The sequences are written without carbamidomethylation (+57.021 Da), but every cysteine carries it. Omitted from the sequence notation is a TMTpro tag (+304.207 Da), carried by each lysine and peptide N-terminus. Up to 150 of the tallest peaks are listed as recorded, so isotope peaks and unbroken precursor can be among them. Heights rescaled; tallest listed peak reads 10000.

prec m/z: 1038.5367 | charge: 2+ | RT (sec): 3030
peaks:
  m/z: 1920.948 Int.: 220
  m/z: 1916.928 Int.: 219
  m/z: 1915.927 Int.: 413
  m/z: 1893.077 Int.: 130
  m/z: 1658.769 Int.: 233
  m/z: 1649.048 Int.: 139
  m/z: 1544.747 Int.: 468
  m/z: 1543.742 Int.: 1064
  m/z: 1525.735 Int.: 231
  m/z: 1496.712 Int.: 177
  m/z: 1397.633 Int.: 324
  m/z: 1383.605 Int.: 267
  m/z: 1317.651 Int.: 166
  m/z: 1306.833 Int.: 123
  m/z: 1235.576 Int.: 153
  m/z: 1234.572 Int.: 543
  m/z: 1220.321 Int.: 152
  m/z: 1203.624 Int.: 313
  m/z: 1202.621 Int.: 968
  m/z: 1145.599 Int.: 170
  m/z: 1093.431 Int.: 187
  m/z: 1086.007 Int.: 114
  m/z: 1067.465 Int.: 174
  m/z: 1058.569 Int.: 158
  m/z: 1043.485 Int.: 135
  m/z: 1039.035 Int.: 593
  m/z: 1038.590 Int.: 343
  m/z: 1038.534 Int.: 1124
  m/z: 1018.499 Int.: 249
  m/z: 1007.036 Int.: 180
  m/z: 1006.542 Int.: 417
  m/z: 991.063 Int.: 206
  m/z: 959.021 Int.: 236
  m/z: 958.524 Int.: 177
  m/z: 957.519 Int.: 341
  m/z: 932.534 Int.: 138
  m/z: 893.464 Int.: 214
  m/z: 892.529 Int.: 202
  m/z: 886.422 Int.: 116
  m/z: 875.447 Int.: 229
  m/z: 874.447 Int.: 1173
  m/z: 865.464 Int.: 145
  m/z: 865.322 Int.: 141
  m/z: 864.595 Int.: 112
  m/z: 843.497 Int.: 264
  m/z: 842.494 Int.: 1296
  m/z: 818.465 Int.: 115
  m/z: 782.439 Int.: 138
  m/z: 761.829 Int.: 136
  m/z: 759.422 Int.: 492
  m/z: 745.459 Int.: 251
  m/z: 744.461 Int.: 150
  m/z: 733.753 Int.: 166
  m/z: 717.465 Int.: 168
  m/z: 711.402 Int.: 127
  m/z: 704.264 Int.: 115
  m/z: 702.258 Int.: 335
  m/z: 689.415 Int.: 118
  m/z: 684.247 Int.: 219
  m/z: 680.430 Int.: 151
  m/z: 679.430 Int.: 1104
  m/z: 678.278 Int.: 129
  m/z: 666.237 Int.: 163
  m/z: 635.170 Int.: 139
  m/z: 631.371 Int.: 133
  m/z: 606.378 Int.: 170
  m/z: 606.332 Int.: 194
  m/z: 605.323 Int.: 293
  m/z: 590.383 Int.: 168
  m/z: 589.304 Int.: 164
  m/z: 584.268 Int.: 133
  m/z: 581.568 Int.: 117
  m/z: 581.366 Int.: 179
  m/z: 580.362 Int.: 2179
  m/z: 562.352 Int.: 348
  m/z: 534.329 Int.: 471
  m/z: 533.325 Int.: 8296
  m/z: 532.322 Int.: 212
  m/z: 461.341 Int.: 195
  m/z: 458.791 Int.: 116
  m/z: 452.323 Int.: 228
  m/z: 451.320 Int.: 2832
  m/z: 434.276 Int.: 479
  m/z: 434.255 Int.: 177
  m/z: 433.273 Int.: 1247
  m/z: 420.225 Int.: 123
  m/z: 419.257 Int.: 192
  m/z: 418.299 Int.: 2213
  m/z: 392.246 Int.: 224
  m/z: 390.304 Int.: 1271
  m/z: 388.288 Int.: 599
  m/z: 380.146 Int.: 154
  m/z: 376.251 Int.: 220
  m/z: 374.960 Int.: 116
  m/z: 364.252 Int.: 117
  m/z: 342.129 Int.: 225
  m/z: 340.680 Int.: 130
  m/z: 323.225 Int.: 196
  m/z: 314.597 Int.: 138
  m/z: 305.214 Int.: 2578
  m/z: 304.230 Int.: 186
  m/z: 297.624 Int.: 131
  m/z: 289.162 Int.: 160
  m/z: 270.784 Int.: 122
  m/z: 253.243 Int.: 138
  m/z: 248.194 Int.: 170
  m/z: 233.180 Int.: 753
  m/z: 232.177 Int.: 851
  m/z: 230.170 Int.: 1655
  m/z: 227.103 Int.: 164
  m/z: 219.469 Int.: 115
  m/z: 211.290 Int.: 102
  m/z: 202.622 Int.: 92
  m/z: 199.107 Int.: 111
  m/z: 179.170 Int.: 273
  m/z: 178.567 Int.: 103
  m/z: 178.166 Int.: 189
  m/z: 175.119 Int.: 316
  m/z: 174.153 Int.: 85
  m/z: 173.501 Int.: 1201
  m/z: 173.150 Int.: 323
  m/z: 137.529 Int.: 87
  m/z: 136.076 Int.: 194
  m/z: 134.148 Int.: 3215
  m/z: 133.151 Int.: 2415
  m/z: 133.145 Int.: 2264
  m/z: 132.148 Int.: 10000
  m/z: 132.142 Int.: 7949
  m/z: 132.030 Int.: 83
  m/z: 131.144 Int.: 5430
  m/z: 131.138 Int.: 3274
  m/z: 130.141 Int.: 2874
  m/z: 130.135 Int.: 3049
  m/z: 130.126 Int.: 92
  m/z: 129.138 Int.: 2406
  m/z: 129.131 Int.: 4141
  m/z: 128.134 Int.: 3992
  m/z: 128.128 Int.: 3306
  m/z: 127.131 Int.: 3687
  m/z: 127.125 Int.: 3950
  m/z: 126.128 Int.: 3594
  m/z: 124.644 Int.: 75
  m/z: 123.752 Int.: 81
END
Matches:
1. IDPEDGSTDYVEK, probability 99%
Modifications: only the fixed ones | Chemical formula: C78[13C]14H144N16[15N]4O33 | Theoretical neutral mass: 2075.0556 Da | Mass error: +1.6 ppm | Backbone bonds with an ion: 11 of 12 | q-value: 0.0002 | Neutral mass: 2075.059 Da
Fragment assignments: y1 = 451.320, y2 = 580.362, y3 = 679.430, y4 = 842.494, y5 = 957.519, y6 = 1058.569, y7 = 1145.599, y8 = 1202.621, y9 = 1317.651, y11 = 1543.742, y12 = 1658.769, b1 = 418.299, b2 = 533.325, b4 = 759.422, b5 = 874.447, b7 = 1018.499, b9 = 1234.572, b10 = 1397.633, b11 = 1496.712, y2-H2O = 562.352, y11-H2O = 1525.735, a1 = 390.304, prec++ = 1038.534, int PE-CO = 199.107, int PE = 227.103, int DPE = 342.129, int TDY = 380.146, imm(Y) = 136.076, tag ion = 305.214, tag reporter = 126.128, tag reporter = 127.125, tag reporter = 127.131, tag reporter = 128.128, tag reporter = 128.134, tag reporter = 129.131, tag reporter = 129.138, tag reporter = 130.135, tag reporter = 130.141, tag reporter = 131.138, tag reporter = 131.144, tag reporter = 132.142, tag reporter = 132.148, tag reporter = 133.145, tag reporter = 133.151, tag reporter = 134.148, y1 isotope = 452.323, b2 isotope = 534.329, y2 isotope = 581.366, y3 isotope = 680.430, y4 isotope = 843.497, b5 isotope = 875.447, y5 isotope = 958.524, prec++ isotope = 1039.035, y8 isotope = 1203.624, b9 isotope = 1235.576, y11 isotope = 1544.747

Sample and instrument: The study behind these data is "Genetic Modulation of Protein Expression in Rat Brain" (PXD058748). Organism: Rattus norvegicus. Conditions of this sample: material: whole brain. The protease here was trypsin. Fragmentation by HCD; spectra measured on Orbitrap Fusion.